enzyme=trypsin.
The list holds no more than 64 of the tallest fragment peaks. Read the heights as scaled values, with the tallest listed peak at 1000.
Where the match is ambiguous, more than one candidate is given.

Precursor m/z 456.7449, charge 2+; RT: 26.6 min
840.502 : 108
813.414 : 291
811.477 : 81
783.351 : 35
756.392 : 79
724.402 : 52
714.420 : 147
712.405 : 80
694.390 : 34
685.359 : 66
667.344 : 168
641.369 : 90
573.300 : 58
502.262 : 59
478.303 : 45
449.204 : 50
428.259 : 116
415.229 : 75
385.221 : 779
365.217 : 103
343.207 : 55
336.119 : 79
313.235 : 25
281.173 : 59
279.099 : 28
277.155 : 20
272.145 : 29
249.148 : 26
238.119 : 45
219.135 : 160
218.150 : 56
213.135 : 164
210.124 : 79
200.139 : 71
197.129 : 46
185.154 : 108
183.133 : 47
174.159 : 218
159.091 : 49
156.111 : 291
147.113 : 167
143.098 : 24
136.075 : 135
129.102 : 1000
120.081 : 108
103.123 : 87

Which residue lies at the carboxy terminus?
Residue: lysine (K).

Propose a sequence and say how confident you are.
VGDYLFAK (firm, 99%)

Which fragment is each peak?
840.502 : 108 none
813.414 : 291 y7
811.477 : 81 none
783.351 : 35 none
756.392 : 79 y6
724.402 : 52 none
714.420 : 147 none
712.405 : 80 none
694.390 : 34 none
685.359 : 66 none
667.344 : 168 none
641.369 : 90 y5
573.300 : 58 none
502.262 : 59 none
478.303 : 45 y4
449.204 : 50 GDYL internal
428.259 : 116 none
415.229 : 75 none
385.221 : 779 none
365.217 : 103 y3
343.207 : 55 none
336.119 : 79 GDY internal
313.235 : 25 none
281.173 : 59 none
279.099 : 28 none
277.155 : 20 none
272.145 : 29 none
249.148 : 26 none
238.119 : 45 none
219.135 : 160 none
218.150 : 56 y2
213.135 : 164 none
210.124 : 79 none
200.139 : 71 y2-H2O
197.129 : 46 none
185.154 : 108 none
183.133 : 47 none
174.159 : 218 none
159.091 : 49 none
156.111 : 291 none
147.113 : 167 y1
143.098 : 24 none
136.075 : 135 Imm-Y
129.102 : 1000 a2
120.081 : 108 Imm-F
103.123 : 87 none

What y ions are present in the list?
y1, y2, y3, y4, y5, y6 and y7.

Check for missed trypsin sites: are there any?
No.

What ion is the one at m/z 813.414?
The m/z 813.414 peak is y7, meaning the last 7 residues (GDYLFAK), charge 1+.